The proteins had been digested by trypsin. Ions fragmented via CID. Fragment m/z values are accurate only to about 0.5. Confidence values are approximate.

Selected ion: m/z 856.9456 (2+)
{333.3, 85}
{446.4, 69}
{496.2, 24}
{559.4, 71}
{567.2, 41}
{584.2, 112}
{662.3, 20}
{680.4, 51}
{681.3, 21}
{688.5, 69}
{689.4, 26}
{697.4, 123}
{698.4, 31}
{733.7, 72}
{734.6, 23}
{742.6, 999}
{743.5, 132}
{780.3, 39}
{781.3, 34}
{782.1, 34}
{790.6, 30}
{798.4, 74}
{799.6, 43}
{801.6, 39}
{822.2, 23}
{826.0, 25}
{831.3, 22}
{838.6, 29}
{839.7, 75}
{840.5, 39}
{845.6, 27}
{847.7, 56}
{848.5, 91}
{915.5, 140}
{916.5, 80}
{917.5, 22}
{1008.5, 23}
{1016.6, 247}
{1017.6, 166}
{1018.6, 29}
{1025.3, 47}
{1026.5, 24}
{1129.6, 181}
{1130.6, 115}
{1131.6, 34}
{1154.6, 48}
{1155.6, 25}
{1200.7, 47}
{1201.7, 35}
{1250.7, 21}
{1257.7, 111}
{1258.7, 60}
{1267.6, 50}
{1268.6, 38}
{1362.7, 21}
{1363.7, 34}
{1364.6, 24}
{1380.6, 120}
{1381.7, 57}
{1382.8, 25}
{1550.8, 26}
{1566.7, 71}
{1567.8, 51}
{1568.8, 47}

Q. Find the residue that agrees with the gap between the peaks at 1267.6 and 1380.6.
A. A difference of 113.0 is observed; it matches leucine or isoleucine (L/I), residue mass 113.1.

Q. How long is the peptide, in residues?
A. It contains 15 residues.

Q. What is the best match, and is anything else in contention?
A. DNPEGALTNIELLWK (confident)

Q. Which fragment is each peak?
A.
y2: 333.3
y3: 446.4
b5-NH3: 496.2
y4: 559.4
b6-NH3: 567.2
b6: 584.2
b7-NH3: 680.4
b7-NH3 iso1: 681.3
y5: 688.5
y5 iso1: 689.4
b7: 697.4
b7 iso1: 698.4
y13 2+: 742.6
b8-H2O: 780.3
b8: 798.4
y6: 801.6
y7: 915.5
y7 iso1: 916.5
b10-NH3: 1008.5
y8: 1016.6
y8 iso1: 1017.6
y9: 1129.6
y9 iso1: 1130.6
b11: 1154.6
b11 iso1: 1155.6
y10: 1200.7
y10 iso1: 1201.7
b12-NH3: 1250.7
y11: 1257.7
y11 iso1: 1258.7
b12: 1267.6
b12 iso1: 1268.6
b13-H2O: 1362.7
b13-NH3: 1363.7
b13-NH3 iso1: 1364.6
b13: 1380.6
b13 iso1: 1381.7
b14: 1566.7
b14 iso1: 1567.8

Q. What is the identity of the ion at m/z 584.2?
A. For m/z 584.2, the assignment is b6: the first 6 residues (DNPEGA), charge 1+.

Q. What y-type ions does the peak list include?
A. y2, y3, y4, y5, y6, y7, y8, y9, y10, y11 and y13.

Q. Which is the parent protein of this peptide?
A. Mitochondrial chaperone BCS1 (A0A8W8I8N0), residues 405 to 419 (other genes whose proteins hold it: 3).